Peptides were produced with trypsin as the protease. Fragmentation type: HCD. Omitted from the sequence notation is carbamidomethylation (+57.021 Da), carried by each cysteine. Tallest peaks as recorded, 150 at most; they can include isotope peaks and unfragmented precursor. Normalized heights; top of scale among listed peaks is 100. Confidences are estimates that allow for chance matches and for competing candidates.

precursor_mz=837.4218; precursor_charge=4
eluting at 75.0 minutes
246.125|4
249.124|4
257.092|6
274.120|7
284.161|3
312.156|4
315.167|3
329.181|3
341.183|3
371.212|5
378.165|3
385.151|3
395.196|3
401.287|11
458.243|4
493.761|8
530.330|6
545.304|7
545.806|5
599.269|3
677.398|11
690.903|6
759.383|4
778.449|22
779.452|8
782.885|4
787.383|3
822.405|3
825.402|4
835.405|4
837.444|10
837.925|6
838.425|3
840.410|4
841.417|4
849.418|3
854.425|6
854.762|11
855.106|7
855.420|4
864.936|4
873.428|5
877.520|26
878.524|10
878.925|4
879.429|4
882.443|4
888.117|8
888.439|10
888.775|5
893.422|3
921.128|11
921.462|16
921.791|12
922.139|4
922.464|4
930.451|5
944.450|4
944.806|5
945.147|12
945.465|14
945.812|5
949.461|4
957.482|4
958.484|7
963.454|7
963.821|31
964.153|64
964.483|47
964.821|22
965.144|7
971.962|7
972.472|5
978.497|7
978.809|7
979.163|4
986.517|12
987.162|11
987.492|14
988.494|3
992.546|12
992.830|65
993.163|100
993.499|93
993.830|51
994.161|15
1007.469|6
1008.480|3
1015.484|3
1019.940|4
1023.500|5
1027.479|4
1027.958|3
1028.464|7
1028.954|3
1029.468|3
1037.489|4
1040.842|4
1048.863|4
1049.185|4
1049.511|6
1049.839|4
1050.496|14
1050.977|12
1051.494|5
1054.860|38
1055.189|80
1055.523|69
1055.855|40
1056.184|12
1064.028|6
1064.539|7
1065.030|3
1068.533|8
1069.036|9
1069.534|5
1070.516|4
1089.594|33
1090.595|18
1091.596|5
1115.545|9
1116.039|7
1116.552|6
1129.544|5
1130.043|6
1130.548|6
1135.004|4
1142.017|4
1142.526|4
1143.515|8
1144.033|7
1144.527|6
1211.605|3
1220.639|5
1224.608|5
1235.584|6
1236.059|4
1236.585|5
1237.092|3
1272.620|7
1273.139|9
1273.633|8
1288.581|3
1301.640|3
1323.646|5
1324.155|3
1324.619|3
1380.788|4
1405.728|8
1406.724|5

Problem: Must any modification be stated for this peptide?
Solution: The answer is no.

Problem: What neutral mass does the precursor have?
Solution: Neutral mass = 4 × (m/z − 1.00728) = 3345.658 Da.

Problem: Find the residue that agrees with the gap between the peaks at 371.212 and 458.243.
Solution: The match is serine (S): gap 87.031, residue mass 87.032.

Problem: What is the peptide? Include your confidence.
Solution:
#1 ALWSGAVTPGRDATLRCEGQMPDVTFELLR [confident]

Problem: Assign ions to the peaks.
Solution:
993.163	y27+++ isotope
993.499	y27+++ 2nd isotope
1055.189	y28+++ isotope
1055.523	y28+++ 2nd isotope
992.830	y27+++
964.153	y26+++ isotope
993.830	y27+++ 3rd isotope
964.483	y26+++ 2nd isotope
1055.855	y28+++ 3rd isotope
1054.860	y28+++
1089.594	y9
963.821	y26+++
877.520	y7
964.821	y26+++ 3rd isotope
778.449	y6
1090.595	y9 isotope
921.462	y24+++ isotope
945.147	y25+++ isotope
992.546	y8
921.791	y24+++ 2nd isotope
677.398	y5
854.762	y22+++ isotope
401.287	y3
921.128	y24+++
878.524	y7 isotope
1069.036	y18++ isotope
779.452	y6 isotope
1068.533	y18++
888.117	y23+++
1405.728	y12
1064.539	b20++ isotope
1272.620	y22-NH3++
545.304	y9++
530.330	y4
1130.548	b21++ 2nd isotope
1064.028	b20++
1130.043	b21++ isotope
854.425	y22+++
1235.584	b23++
944.806	y25+++
1129.544	b21++
1220.639	y10
545.806	y9++ isotope
371.212	b3
1091.596	y9 2nd isotope
1406.724	y12 isotope
1069.534	y18++ 2nd isotope
312.156	int. PDV
458.243	b4
759.383	y13-NH3++
378.165	int. TFE
329.181	int. GAVT
315.167	int. SGAV
1211.605	b12

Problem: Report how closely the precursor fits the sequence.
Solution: Compared with the calculated m/z (837.4222), the error amounts to -0.5 ppm.

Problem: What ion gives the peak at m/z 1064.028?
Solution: m/z 1064.028 is due to b20++, that is, the first 20 residues (ALWSGAVTPGRDATLRCEGQ), charge 2+.

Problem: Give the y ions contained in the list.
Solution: y3, y4, y5, y6, y7, y8, y9, y10, y12, y18, y22, y23, y24, y25, y26, y27 and y28.